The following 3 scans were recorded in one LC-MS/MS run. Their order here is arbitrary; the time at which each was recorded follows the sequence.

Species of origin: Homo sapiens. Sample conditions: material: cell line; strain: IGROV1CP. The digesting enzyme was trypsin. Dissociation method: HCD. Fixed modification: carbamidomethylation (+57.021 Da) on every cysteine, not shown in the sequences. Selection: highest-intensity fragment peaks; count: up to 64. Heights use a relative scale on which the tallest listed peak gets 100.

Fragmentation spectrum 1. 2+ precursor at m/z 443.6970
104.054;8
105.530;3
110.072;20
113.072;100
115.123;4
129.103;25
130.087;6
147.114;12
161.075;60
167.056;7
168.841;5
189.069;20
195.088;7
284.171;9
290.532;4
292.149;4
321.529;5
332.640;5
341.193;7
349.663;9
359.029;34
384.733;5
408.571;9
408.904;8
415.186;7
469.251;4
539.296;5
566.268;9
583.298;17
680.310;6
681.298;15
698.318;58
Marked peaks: y1 +K (147.114), y2 +H (284.171), y3 +G (341.193), y4 +Q (469.251), y5 +N (583.298), y5++ (292.149), y6 +D (698.318), y6++ (349.663), y7++ +M (415.186), b2 +GM (189.069), y1-H2O (129.103), y1-NH3 (130.087), y5-NH3 (566.268), y6-H2O (680.310), y6-NH3 (681.298), a2 (161.075), internal GH (195.088), Imm-M (104.054), Imm-H (110.072)
Putative peptide: GMDNQGHK
Confidence: firm
Other candidates: none
Recorded at 10.7 min

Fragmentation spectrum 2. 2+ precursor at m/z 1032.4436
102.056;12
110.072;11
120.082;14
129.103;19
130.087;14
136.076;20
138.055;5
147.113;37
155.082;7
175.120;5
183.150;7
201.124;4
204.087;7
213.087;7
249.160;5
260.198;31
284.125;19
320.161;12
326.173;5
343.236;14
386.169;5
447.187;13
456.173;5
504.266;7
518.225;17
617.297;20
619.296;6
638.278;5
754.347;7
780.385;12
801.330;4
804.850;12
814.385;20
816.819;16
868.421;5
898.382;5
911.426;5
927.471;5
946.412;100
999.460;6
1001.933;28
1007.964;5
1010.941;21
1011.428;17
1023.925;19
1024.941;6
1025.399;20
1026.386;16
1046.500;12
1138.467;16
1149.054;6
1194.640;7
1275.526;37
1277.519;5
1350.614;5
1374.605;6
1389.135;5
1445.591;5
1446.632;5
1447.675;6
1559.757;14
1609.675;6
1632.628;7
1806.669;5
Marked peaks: y1 +K (147.113), y2 +I (260.198), y4 +ED (504.266), y5 +D (619.296), y8 +MCD (1025.399), y9 +I (1138.467), y10 +H (1275.526), y10++ (638.278), y11 +V (1374.605), y13++ +YA (804.850), y16++ +PGE (946.412), b4 (456.173), b12 (1445.591), y1-H2O (129.103), y1-NH3 (130.087), precursor-NH3++ (1023.925), internal PG (155.082), internal PGE (284.125), internal PGEY (447.187), internal PGEYA (518.225), internal PGEYAV (617.297), Imm-E (102.056), Imm-H (110.072), Imm-Y (136.076)
Putative peptide: (carb)-EPGEYAVHIMCDDEDIK
Confidence: firm
Other candidates: none
Recorded at 179.0 min

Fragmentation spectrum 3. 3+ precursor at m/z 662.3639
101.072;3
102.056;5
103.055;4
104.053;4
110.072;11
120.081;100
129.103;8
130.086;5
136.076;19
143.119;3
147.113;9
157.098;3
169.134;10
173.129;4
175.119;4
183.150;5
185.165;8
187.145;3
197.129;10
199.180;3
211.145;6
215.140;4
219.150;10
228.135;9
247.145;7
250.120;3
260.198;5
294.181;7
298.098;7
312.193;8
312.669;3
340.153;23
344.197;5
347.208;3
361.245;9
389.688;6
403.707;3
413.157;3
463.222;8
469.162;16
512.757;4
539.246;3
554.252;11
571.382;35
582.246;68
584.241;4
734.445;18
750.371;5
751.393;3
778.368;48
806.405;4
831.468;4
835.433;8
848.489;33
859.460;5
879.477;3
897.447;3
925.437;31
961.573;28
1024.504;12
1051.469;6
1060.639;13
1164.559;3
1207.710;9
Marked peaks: y1 +K (147.113), y2 +L (260.198), y3 +T (361.245), y5 +PL (571.382), y6 +Y (734.445), y7 +N (848.489), y8 +I (961.573), y9 +V (1060.639), y10 +F (1207.710), b2 +HC (298.098), b4 +GN (469.162), b5 +I (582.246), b6++ +P (340.153), b7 +V (778.368), b7++ (389.688), b8 +F (925.437), b8++ (463.222), b9 +V (1024.504), b9++ (512.757), y1-H2O (129.103), y1-NH3 (130.086), y7-NH3 (831.468), a5 (554.252), a7 (750.371), a8 (897.447), internal PV-CO (169.134), internal IP-CO (183.150), internal LT-CO (187.145), internal PV (197.129), internal IP (211.145), internal LT (215.140), internal VF-CO (219.150), internal NI (228.135), internal VF (247.145), internal PLT-H2O (294.181), internal PLT (312.193), internal PVF (344.197), Imm-H (110.072), Imm-F (120.081), Imm-Y (136.076)
Putative peptide: HCGNIPVFVINYPLTLK
Confidence: firm
Other candidates: none
Recorded at 221.5 min